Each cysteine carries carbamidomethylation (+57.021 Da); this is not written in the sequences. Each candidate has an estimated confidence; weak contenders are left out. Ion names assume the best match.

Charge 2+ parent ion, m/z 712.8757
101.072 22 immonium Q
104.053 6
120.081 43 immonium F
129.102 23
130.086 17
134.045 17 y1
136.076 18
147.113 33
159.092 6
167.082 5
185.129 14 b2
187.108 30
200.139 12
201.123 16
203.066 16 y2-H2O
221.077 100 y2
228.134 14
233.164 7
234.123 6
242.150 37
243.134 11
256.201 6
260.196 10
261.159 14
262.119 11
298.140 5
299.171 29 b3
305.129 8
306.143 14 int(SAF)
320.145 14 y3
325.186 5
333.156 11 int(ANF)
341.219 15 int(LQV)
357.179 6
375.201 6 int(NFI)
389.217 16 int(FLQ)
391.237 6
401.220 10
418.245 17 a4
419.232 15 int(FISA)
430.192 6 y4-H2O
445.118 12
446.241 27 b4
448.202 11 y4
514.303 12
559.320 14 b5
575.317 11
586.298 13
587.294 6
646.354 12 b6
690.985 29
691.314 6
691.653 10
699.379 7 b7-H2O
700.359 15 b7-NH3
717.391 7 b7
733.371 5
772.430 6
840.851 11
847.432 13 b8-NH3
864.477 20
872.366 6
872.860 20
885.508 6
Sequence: LANFISAFLQVSD - 99%
Modifications: none
Monoisotopic mass: 1423.7347 Da
Precursor mass error: +1.5 ppm
Bond coverage: 10 of 12
Precursor neutral mass: 1423.737 Da

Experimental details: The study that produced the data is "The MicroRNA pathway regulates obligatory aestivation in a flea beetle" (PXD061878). The biological source of the sample is Psylliodes chrysocephalus. Recorded for this sample: material: whole body, adult females (pool of 4). Proteins were subjected to digestion with trypsin. The mass spectrometer used was Q Exactive, with HCD as the fragmentation method.